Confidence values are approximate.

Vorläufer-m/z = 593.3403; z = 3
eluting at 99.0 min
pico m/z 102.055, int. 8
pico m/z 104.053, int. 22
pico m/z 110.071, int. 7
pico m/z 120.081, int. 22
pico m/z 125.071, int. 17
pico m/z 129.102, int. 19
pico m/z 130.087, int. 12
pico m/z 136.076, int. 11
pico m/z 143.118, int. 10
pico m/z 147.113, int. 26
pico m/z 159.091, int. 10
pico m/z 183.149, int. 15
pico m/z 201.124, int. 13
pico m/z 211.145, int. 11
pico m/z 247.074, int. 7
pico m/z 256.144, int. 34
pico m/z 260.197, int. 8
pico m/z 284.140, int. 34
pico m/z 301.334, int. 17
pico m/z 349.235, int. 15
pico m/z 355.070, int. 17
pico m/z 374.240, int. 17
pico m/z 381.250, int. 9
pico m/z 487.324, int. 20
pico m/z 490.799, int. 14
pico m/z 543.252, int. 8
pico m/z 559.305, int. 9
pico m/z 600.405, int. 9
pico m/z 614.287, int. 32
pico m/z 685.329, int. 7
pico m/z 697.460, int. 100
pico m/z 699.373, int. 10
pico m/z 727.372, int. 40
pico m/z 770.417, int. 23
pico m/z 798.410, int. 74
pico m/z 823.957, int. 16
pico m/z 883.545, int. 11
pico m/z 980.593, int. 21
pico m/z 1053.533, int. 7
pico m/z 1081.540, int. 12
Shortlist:
  ERQEALAPWPIIGLGK (fairly high, 90%)
PTMs: none; Theoretical neutral mass: 1776.9887 Da; Explained intensity: 76%; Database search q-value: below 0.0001; From protein: Transmembrane protein 245 (Tmem245, B1AZA5); Residues: 414-429; Protein's organism: Mus musculus; Observed mass: 1776.999 Da; Order not shown by the fragments: E1-E4, G13-G15
Assignments:
pico m/z 102.055, int. 8 a1
pico m/z 104.053, int. 22 ?
pico m/z 110.071, int. 7 ?
pico m/z 120.081, int. 22 ?
pico m/z 125.071, int. 17 ?
pico m/z 129.102, int. 19 y1-H2O
pico m/z 130.087, int. 12 y1-NH3
pico m/z 136.076, int. 11 ?
pico m/z 143.118, int. 10 ?
pico m/z 147.113, int. 26 y1
pico m/z 159.091, int. 10 immonium W
pico m/z 183.149, int. 15 int PI-CO
pico m/z 201.124, int. 13 ?
pico m/z 211.145, int. 11 int PI
pico m/z 247.074, int. 7 ?
pico m/z 256.144, int. 34 int PW-CO
pico m/z 260.197, int. 8 ?
pico m/z 284.140, int. 34 int PW
pico m/z 301.334, int. 17 ?
pico m/z 349.235, int. 15 y7++
pico m/z 355.070, int. 17 ?
pico m/z 374.240, int. 17 y4
pico m/z 381.250, int. 9 int PIIG
pico m/z 487.324, int. 20 y5
pico m/z 490.799, int. 14 y9++
pico m/z 543.252, int. 8 b4
pico m/z 559.305, int. 9 ?
pico m/z 600.405, int. 9 y6
pico m/z 614.287, int. 32 b5
pico m/z 685.329, int. 7 ?
pico m/z 697.460, int. 100 y7
pico m/z 699.373, int. 10 a6
pico m/z 727.372, int. 40 b6
pico m/z 770.417, int. 23 a7
pico m/z 798.410, int. 74 b7
pico m/z 823.957, int. 16 ?
pico m/z 883.545, int. 11 y8
pico m/z 980.593, int. 21 y9
pico m/z 1053.533, int. 7 ?
pico m/z 1081.540, int. 12 b9

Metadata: organism=Mus musculus. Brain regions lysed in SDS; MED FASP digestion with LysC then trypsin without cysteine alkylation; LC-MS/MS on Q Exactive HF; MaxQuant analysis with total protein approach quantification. Recorded for this sample: strain: C57BL/10J; extract: SDS lysate, MED FASP LysC and trypsin digest. Digestion of the proteins employed trypsin. The instrument in this experiment was Q Exactive HF; ions were fragmented by HCD.